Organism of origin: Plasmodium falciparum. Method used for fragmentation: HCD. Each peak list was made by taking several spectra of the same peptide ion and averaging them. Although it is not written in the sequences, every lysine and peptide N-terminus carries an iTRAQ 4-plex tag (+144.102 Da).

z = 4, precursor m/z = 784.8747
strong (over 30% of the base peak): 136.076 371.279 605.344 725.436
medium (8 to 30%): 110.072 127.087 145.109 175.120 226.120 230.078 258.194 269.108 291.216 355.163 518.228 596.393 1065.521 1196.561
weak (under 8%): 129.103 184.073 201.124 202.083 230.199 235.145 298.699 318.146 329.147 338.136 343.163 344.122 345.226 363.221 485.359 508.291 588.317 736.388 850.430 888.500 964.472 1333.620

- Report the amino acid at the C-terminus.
  Arginine, i.e. R.

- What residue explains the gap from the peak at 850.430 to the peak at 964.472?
  The difference is 114.042, which corresponds to asparagine (N), residue mass 114.043.

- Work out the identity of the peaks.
  y1 +R = 175.120, y3 +GI = 345.226, y4 +Y = 508.291, y5 +P = 605.344, y6 +M = 736.388, y7 +N = 850.430, y8 +N = 964.472, y9 +T = 1065.521, y10 +M = 1196.561, y11 +H = 1333.620, b1 +I = 258.194, b2 +I = 371.279, b4 +PQ = 596.393, b5 +E = 725.436, b6 +Y = 888.500, y5-NH3 = 588.317, a1 = 230.199, ND-CO internal = 202.083, PQ internal = 226.120, ND internal = 230.078, MH internal = 269.108, PYG internal = 318.146, VND internal = 329.147, NDI internal = 343.163, NDN internal = 344.122, PQE internal = 355.163, PQEY internal = 518.228, imm H = 110.072, imm Y = 136.076, whole tag = 145.109

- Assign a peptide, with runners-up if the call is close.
  IIPQEYVNDINDNMHMTNNMPYGIR (high)

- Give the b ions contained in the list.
  b1, b2, b4, b5 and b6.

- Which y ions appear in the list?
  y1, y3, y4, y5, y6, y7, y8, y9, y10 and y11.